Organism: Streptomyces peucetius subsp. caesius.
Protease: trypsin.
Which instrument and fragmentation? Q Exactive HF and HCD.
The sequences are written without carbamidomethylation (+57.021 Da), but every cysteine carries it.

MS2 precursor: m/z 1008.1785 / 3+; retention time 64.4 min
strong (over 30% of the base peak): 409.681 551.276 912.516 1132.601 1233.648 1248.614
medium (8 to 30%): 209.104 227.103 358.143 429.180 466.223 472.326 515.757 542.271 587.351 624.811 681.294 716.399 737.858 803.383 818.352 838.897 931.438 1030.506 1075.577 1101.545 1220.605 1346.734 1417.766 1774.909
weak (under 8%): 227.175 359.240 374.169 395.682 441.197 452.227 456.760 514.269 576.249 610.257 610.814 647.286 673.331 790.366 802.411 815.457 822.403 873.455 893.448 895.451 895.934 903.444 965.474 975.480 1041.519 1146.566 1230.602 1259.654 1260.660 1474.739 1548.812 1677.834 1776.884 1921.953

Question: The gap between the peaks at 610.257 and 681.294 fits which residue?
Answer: Difference 71.037, in line with alanine (A) (residue mass 71.037).

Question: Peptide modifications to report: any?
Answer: None.

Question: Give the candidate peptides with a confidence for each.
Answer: HSAEQGAHLVAFPEMALTGYPVEDLALR
Confidence in the match: very strong

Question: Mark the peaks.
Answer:
- int(AH), 209.104
- int(PE), 227.103
- int(PEM), 358.143
- y3, 359.240
- int(FPE), 374.169
- b8++, 409.681
- int(PEMA), 429.180
- int(PVED), 441.197
- y8++, 456.760
- b9++, 466.223
- y4, 472.326
- b10++, 515.757
- b11-H2O++, 542.271
- b11++, 551.276
- y5, 587.351
- b6, 610.257
- b12++, 624.811
- b13++, 673.331
- b7, 681.294
- y6, 716.399
- b14++, 737.858
- b15++, 803.383
- y7, 815.457
- b8, 818.352
- b16++, 838.897
- a9, 903.444
- y8, 912.516
- b9, 931.438
- b19-H2O++, 965.474
- b10, 1030.506
- y9, 1075.577
- b11, 1101.545
- y10, 1132.601
- b12-H2O, 1230.602
- y11, 1233.648
- b12, 1248.614
- y12, 1346.734
- y13, 1417.766
- y14, 1548.812
- y16, 1774.909

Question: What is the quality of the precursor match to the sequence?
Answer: The expected m/z is 1008.1746, making the error +3.9 ppm.

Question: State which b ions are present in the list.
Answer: b6, b7, b8, b9, b10, b11, b12, b13, b14, b15 and b16.